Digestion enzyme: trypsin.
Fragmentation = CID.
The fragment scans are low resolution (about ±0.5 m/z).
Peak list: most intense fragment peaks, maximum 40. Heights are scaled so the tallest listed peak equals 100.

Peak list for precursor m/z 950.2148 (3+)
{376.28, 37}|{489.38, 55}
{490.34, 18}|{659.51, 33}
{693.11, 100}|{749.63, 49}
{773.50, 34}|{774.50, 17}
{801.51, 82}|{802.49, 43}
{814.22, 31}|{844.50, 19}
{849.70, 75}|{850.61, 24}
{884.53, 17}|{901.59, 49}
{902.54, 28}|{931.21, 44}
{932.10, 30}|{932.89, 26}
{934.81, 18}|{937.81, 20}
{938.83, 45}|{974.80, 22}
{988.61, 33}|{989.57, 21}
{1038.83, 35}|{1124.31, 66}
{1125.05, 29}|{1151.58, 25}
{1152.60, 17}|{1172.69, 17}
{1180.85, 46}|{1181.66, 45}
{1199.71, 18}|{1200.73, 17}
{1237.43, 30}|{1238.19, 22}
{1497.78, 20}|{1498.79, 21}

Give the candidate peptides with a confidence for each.
[TMT6plex]-IITMLPTSINAIEAYSGANGILK[TMT6plex]
Estimated probability: 99%

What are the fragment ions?
y1 at 376.28, y2 at 489.38, y2 isotope at 490.34, y4 at 659.51, b11²⁺ at 693.11, b12²⁺ at 749.63, y5 at 773.50, y5 isotope at 774.50, b5 at 801.51, b5 isotope at 802.49, b13²⁺ at 814.22, y6 at 844.50, b14²⁺ at 849.70, y7-NH3 at 884.53, y7 at 901.59, y7 isotope at 902.54, b15²⁺ at 931.21, b16²⁺ at 974.80, y8 at 988.61, y8 isotope at 989.57, b18²⁺ at 1038.83, b20²⁺ at 1124.31, y9 at 1151.58, y9 isotope at 1152.60, b21²⁺ at 1180.85, b9 at 1199.71, b22²⁺ at 1237.43, b12 at 1497.78, b12 isotope at 1498.79

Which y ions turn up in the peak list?
y1, y2, y4, y5, y6, y7, y8 and y9.